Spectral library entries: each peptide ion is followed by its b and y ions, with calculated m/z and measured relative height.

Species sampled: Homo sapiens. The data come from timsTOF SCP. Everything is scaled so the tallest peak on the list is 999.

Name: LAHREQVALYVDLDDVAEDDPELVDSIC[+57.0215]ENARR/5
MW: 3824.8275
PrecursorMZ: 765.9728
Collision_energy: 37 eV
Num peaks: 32
368.198 461 b6^2
417.733 433 b7^2
453.251 476 b8^2
459.732 266 y7^2
503.248 676 y8^2
509.793 419 b9^2
516.300 523 y4
560.762 209 y9^2
591.325 266 b10^2
607.331 243 b5
610.296 190 y10^2
640.859 262 b11^2
666.838 361 y11^2
698.373 619 b12^2
731.359 166 y12^2
735.390 205 b6
779.886 999 y13^2
805.373 243 y6
812.428 190 b14^2
834.458 195 b7
837.399 333 y14^2
869.942 699 b15^2
894.913 266 y15^2
905.495 285 b8
918.457 228 y7
919.476 257 b16^2
959.434 252 y16^2
994.953 195 y17^2
1005.489 271 y8
1018.579 228 b9
1159.514 162 y20^2
1181.643 304 b10

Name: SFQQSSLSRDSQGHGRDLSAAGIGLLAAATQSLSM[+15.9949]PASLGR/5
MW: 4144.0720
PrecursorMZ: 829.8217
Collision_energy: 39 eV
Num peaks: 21
232.140 458 y2
345.224 389 y3
363.166 206 b3
374.195 884 y7^2
432.257 168 y4
491.225 275 b4
503.294 900 y5
517.769 290 y10^2
578.257 252 b5
600.346 999 y6
632.322 221 y12^2
747.382 435 y7
778.373 397 b7
834.414 305 y8
937.430 397 b17^2
947.498 343 y9
1034.530 351 y10
1036.562 549 y22^2
1137.036 374 b22^2
1222.089 420 b24^2
1263.636 198 y12

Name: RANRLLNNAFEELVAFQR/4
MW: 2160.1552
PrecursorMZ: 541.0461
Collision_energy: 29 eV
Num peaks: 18
249.648 307 b4^2
303.178 176 y2
367.221 223 y6^2
419.754 282 b7^2
450.246 637 y3
476.775 648 b8^2
498.290 205 b4
512.294 249 b9^2
521.283 699 y4
569.798 227 y9^2
585.828 80 b10^2
620.352 607 y5
650.349 999 b11^2
714.871 545 b12^2
733.436 157 y6
771.413 465 b13^2
820.947 95 b14^2
862.478 124 y7

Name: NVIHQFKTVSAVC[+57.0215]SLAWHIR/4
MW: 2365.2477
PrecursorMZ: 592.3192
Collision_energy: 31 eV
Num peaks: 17
214.119 325 b2
306.174 807 y4^2
425.262 433 y3
464.262 791 b4
534.303 666 b9^2
592.320 308 b5
606.819 391 y10^2
611.341 716 y4
613.338 741 b11^2
650.335 341 y11^2
662.872 891 b12^2
682.378 624 y5
739.389 575 b6
750.393 516 y13^2
786.404 291 b14^2
795.462 383 y6
882.494 999 y7

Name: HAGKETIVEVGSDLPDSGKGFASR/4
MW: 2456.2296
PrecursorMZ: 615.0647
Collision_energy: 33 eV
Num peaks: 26
312.659 485 b6^2
333.188 999 y3
333.190 242 y6^2
394.220 228 b4
405.217 359 y8^2
418.735 306 b8^2
480.257 209 y4
483.256 514 b9^2
511.257 398 y10^2
523.262 301 b5
537.278 252 y5
567.799 349 y11^2
624.310 141 b6
625.312 116 y12^2
665.373 223 y6
668.828 349 y13^2
697.339 228 y14^2
722.394 223 y7
737.394 296 b7
746.873 320 y15^2
809.426 238 y8
811.394 199 y16^2
836.462 286 b8
965.505 247 b9
989.497 189 b20^2
1021.506 218 y10

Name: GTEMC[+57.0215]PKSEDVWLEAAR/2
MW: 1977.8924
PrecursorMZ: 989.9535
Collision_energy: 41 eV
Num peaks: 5
288.119 661 b3
579.190 476 b5
745.399 999 y6
844.468 784 y7
1400.717 446 y12

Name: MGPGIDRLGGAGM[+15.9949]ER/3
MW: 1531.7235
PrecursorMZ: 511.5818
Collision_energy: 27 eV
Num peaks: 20
286.122 115 b3
304.162 143 y2
318.642 198 y6^2
343.143 269 b4
449.234 230 b9^2
451.197 143 y3
456.228 162 b5
481.745 198 y9^2
508.218 123 y4
539.259 247 y10^2
579.255 151 y5
595.801 96 y11^2
615.292 200 b13^2
624.312 214 y12^2
636.277 250 y6
672.838 299 y13^2
693.298 406 y7
701.349 999 y14^2
727.356 91 b7
840.440 93 b8